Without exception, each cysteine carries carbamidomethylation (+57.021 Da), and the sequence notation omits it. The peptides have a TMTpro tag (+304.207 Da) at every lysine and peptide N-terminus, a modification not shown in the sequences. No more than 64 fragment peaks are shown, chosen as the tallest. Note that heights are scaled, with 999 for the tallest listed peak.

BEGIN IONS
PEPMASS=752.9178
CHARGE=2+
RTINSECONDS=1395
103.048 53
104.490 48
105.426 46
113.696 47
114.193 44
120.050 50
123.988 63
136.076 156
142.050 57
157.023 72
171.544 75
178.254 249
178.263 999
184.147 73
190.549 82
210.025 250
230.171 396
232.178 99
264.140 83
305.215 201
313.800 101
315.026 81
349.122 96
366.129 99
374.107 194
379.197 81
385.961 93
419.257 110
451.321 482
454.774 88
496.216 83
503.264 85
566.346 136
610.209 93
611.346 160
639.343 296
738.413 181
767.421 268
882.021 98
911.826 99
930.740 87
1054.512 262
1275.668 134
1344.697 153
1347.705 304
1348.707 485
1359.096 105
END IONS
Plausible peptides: {"NGYVSNDK": 0.95}
Theoretical neutral mass: 1503.8179 Da
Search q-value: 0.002
Source protein: Coagulation factor XIII B chain (F13b, Q07968)
Residues: 99-106
Protein's organism: Mus musculus
Order not fixed by the main ion series: G2-Y3, S5-N6
Peak annotations: 451.321: y1 | 639.343: b3 | 767.421: y4 | 1054.512: b7 | 305.215: whole tag | 738.413: b4 | 611.346: a3 | 136.076: imm Y | 566.346: y2 | 419.257: b1

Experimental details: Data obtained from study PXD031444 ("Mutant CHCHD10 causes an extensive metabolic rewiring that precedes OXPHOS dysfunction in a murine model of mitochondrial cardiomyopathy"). Sample species: Mus musculus. Recorded for this sample: material: heart. Enzymatic digestion was performed using trypsin. Instrument and fragmentation method: Orbitrap Fusion Lumos, HCD.